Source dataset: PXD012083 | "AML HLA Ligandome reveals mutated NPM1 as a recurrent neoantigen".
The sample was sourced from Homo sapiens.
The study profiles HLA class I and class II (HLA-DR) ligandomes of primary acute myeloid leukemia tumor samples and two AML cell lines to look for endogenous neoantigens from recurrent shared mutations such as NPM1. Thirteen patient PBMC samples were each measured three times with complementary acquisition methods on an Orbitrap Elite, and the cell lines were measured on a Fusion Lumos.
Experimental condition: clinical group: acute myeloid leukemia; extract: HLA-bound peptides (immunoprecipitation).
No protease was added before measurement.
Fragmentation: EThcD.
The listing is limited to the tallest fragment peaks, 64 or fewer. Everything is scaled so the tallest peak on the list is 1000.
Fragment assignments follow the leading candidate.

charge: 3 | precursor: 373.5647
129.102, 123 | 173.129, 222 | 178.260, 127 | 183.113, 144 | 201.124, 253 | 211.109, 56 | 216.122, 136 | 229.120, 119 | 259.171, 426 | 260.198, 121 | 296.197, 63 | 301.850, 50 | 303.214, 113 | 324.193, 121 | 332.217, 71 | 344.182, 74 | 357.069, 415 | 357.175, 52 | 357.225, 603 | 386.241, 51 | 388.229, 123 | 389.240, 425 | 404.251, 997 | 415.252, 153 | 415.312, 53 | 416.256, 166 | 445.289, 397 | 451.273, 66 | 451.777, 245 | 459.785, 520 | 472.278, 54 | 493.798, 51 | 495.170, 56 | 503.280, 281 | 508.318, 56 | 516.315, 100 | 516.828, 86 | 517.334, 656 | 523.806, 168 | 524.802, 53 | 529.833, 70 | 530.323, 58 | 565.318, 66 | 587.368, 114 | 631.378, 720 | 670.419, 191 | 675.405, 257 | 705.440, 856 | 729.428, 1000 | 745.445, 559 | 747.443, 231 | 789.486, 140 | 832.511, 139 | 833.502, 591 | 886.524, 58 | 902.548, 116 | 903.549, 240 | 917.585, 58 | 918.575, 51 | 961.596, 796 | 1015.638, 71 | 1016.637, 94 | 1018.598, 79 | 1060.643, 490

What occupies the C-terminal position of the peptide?
R (arginine).

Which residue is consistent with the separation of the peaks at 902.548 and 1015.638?
The interval measures 113.090 and matches leucine or isoleucine (L/I), residue mass 113.084.

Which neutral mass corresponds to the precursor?
The calculation (m/z − 1.00728) × 3 returns 1117.672 Da.

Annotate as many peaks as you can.
303.214 [y2 +KR]; 918.575 [y7]; 459.785 [y7++]; 415.252 [z3 +QKR]; 675.405 [z5 +LF]; 416.256 [z6++ +R]; 902.548 [z7 +A]; 451.777 [z7++]; 1015.638 [z8 +I]; 508.318 [z8++]; 201.124 [b2 +SI]; 445.289 [c4]; 705.440 [c6 +LF]; 833.502 [c7 +Q]; 961.596 [c8 +K]; 451.273 [y7-NH3++]; 832.511 [z6+H]; 903.549 [z7+H]; 1016.637 [z8+H]; 183.113 [b2-H2O]; 173.129 [a2]

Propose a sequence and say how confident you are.
SIARLFQKR (confident, 99%)

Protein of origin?
Dolichyl pyrophosphate Glc1Man9GlcNAc2 alpha-1,3-glucosyltransferase (ALG8, Q9BVK2), residues 176 to 184.

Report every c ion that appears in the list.
c4, c6, c7 and c8.

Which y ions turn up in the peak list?
y2 and y7.